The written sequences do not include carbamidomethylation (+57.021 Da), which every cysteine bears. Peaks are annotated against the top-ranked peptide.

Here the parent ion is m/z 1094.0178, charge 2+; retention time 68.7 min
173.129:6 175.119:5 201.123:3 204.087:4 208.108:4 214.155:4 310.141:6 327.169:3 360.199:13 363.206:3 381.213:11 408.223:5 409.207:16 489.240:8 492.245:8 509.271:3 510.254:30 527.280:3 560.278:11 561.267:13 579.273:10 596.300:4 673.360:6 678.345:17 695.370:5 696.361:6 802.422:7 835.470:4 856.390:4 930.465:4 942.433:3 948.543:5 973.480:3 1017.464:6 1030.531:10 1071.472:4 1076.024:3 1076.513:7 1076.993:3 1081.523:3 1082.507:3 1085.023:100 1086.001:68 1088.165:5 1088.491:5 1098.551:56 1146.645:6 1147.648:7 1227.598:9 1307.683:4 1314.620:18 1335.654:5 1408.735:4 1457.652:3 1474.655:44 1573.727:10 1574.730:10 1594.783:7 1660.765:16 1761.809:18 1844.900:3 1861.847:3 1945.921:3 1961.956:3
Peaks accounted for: y1 175.119; y3 360.199; y4 489.240; y5 560.278; y6 673.360; y8 930.465; y10 1098.551; y11 1227.598; y12 1314.620; y13 1474.655; y14 1573.727; y15 1660.765; y16 1761.809; b3 327.169; b5 527.280; y10-NH3 1081.523; y13-NH3 1457.652; b2-H2O 208.108; b3-NH3 310.141; b4-H2O 408.223; b4-NH3 409.207; b5-H2O 509.271; b5-NH3 510.254; b6-H2O 596.300; b7-H2O 695.370; b7-NH3 696.361; b8-NH3 856.390; b9-H2O 942.433; b10-H2O 1071.472; parent-H2O++ 1085.023; TV-CO internal 173.129; TV internal 201.123; y14 isotope 1574.730
Candidate sequences:
* QPTVTSVCSEPAQELAEGQR (very strong)
Formula: C89H147N27O35S; Calculated mass: 2186.0274 Da; Share of listed intensity explained: 64%; Bonds covered: 14 of 19; Neutral mass: 2186.021 Da; Residues whose order the peaks leave open: Q1-T3, P11-A12, Q13-E14, G18-Q19

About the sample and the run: The sample is from Cricetulus griseus. Conditions of this sample: strain: CHO-K1 (monoclonal antibody producing); material: cells; medium: SFM-II; treatment: 37 °C (no shift). Proteolysis: trypsin. Mass spectrometer: Orbitrap Eclipse. Fragmentation method: HCD.